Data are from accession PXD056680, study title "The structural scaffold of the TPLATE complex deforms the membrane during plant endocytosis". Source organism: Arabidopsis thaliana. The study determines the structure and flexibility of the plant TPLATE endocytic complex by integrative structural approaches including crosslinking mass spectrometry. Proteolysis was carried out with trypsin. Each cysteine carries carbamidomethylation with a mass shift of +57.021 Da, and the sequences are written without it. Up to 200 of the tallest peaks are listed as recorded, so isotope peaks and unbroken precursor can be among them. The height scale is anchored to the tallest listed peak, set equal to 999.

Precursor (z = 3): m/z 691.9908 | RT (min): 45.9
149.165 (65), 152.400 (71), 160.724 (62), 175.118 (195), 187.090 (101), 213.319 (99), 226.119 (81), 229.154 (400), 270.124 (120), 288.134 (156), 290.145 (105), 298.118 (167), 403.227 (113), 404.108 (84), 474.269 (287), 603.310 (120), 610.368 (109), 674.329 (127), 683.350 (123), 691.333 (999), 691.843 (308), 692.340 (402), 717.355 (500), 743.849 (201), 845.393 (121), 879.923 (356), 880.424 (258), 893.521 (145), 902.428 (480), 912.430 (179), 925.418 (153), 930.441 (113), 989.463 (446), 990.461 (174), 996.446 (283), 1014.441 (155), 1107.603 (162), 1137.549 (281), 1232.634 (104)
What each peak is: 175.118 (y1+ +R), 290.145 (y2+ +D), 403.227 (y3+ +I), 474.269 (y4+ +A), 603.310 (y5+ +E), 717.355 (y6+ +N), 902.428 (y8+ +GQ), 989.463 (y9+ +S), 743.849 (y16++), 879.923 (y19++ +GSK), 298.118 (b2-H2O+), 925.418 (b10-H2O+), 996.446 (b11-H2O+), 288.134 (a2+), 880.424 (y19++ M+1), 990.461 (y9+ M+1)
Best hit: EWGSKPGSGGAASGQNEAIDR (99%)
Formula: C85H132N28O33
Mass error: -0.3 ppm
Share of listed intensity explained: 48%
Cleavages seen: 10 of 20
Residues the ladder does not order: E1-W2, G3-K5, P6-A12, G14-Q15